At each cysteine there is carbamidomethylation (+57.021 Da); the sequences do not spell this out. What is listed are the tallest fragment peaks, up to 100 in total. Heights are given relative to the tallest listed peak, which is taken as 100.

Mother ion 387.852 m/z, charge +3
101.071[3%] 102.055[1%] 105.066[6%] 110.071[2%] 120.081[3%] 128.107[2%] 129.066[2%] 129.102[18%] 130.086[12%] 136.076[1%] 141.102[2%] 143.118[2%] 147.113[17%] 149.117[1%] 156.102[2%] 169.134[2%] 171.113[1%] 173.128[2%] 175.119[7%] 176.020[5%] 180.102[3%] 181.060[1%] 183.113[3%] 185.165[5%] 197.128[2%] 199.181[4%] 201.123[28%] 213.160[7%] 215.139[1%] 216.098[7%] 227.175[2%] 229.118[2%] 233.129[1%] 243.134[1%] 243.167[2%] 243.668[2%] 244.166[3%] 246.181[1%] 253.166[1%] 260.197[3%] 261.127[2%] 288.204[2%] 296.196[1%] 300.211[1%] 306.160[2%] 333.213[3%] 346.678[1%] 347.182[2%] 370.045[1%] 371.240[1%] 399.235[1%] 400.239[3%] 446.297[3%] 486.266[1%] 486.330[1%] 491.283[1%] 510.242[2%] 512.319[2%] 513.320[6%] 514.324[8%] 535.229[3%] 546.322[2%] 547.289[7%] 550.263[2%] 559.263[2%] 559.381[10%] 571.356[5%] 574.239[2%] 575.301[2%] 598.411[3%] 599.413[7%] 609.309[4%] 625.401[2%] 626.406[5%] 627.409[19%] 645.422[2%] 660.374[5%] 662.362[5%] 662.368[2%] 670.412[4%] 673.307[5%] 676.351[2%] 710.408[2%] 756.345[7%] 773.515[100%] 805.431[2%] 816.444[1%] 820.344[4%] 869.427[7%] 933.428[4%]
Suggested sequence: DIIM[Oxidation]VDHM[Oxidation]R
Reliability: highly likely, 85%
Other candidates: nothing close
Formula: C47H80N14O16S2 | Theoretical neutral mass: 1160.5318 Da | Matched intensity: 16% | Bonds covered: 5 of 8 | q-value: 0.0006 | Precursor neutral mass: 1160.534 Da | Residues whose order the peaks leave open: D1-I2, D6-M8
Fragment ions: {"imm H": 110.071, "y1": 175.119, "a2": 201.123, "b2": 229.118, "y4-CH4SO": 510.242, "y4": 574.239, "y5-CH4SO": 609.309, "y5": 673.307, "y6-CH4SO": 756.345, "y6": 820.344, "y7-CH4SO": 869.427, "y7": 933.428}

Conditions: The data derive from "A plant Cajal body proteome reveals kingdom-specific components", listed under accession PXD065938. The sample material stems from Nicotiana benthamiana. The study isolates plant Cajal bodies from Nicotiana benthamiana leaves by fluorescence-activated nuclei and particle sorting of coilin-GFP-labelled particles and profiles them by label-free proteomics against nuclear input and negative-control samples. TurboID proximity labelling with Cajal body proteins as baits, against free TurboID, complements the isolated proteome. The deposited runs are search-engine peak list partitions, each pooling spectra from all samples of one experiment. Recorded for this sample: material: leaf nuclear fractions and isolated Cajal bodies; extract: fluorescence-activated sorted nuclei and particles, crosslink reversed; method: label-free, Orbitrap Exploris 480, top20 HCD; pooled peak list. Enzyme: trypsin. The software merged each recognised isotope cluster into one peak at charge 1.